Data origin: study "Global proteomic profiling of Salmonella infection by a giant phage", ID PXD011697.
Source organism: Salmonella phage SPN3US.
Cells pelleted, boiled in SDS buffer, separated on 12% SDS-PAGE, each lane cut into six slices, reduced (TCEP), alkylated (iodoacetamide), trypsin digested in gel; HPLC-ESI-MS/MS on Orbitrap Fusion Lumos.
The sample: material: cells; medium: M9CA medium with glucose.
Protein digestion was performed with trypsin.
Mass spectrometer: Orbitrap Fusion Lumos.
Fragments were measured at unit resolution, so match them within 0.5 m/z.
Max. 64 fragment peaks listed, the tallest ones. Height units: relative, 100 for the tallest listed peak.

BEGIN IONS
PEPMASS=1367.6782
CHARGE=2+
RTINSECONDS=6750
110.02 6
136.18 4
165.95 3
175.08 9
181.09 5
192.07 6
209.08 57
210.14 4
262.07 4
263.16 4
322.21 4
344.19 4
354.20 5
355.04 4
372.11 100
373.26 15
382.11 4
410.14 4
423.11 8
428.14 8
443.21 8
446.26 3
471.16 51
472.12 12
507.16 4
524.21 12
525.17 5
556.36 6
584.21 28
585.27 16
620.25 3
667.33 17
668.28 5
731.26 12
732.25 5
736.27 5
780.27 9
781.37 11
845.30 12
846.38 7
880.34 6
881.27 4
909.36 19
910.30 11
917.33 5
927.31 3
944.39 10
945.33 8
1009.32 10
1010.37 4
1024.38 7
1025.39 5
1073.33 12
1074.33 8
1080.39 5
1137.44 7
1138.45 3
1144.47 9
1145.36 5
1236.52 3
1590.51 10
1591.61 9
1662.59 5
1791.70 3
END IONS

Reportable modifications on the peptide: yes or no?
Yes - oxidation on M6 and methylation on E19.

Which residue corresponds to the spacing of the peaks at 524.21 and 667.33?
Here the gap is 143.12, a match for glutamate (E) with methylation with its residue mass of 143.06.

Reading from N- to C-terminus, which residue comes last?
It is arginine (R).

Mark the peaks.
m/z 175.08: y1
m/z 322.21: y2
m/z 423.11: y3
m/z 524.21: y4
m/z 667.33: y5
m/z 780.27: y6
m/z 909.36: y7
m/z 1024.38: y8
m/z 1137.44: y9
m/z 1236.52: y10
m/z 209.08: b2
m/z 372.11: b3
m/z 471.16: b4
m/z 584.21: b5
m/z 731.26: b6
m/z 845.30: b7
m/z 944.39: b8
m/z 1073.33: b9
m/z 1144.47: b10
m/z 507.16: y4-NH3
m/z 354.20: b3-H2O
m/z 927.31: b8-NH3
m/z 181.09: a2
m/z 344.19: a3
m/z 443.21: a4
m/z 556.36: a5
m/z 110.02: imm. H
m/z 373.26: b3 M+1
m/z 472.12: b4 M+1
m/z 525.17: y4 M+1
m/z 668.28: y5 M+1
m/z 732.25: b6 M+1
m/z 846.38: b7 M+1
m/z 910.30: y7 M+1
m/z 1025.39: y8 M+1
m/z 1074.33: b9 M+1
m/z 1138.45: y9 M+1
m/z 1145.36: b10 M+1

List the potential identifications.
AHYVLM(+15.99)NVEAPQEVIDELE(+14.02)TTFR
Match probability: 90%

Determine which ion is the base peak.
m/z 372.11 corresponds to b3, i.e. the first 3 residues (AHY), charge 1+.

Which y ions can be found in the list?
y1, y2, y3, y4, y5, y6, y7, y8, y9 and y10.